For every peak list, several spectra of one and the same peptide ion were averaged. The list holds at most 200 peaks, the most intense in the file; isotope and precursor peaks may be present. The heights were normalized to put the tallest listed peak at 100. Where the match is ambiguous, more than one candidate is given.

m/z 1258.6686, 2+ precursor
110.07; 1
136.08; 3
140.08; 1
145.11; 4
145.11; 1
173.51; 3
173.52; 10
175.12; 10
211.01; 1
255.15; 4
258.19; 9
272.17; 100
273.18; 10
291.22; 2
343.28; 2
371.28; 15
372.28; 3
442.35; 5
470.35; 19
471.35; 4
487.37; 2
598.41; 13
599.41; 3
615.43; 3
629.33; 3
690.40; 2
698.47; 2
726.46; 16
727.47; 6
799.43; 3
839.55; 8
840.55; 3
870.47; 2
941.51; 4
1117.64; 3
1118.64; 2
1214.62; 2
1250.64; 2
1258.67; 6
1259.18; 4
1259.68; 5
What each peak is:
136.08  imm(Y)
145.11  tag ion
175.12  y1
255.15  y2-NH3
258.19  b1
272.17  y2
273.18  y2 13C
343.28  a2
371.28  b2
372.28  b2 13C
442.35  a3
470.35  b3
471.35  b3 13C
598.41  b4
599.41  b4 13C
629.33  y5
698.47  a5
726.46  b5
727.47  b5 13C
799.43  y7
839.55  b6
840.55  b6 13C
870.47  y8
941.51  y9
1117.64  b8
1118.64  b8 13C
1214.62  y11
1258.67  p++
1259.18  p++ 13C
1259.68  p++ 13C2
Likeliest peptide: [+144.1021]-LLVQQLYDNAC[+57.0215]IAAGILEDPR
Confidence in the match: 0.99
Modifications: an iTRAQ 4-plex tag on the N-terminus and carbamidomethylation on C11
Theoretical neutral mass: 2515.3226 Da
Bonds covered: 14 of 20
Residues whose order the peaks leave open: Y7-D8, N9-A10, C11-I12, G15-I16, L17-D19

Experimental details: Sample species: Plasmodium falciparum. Fragmentation mode: HCD.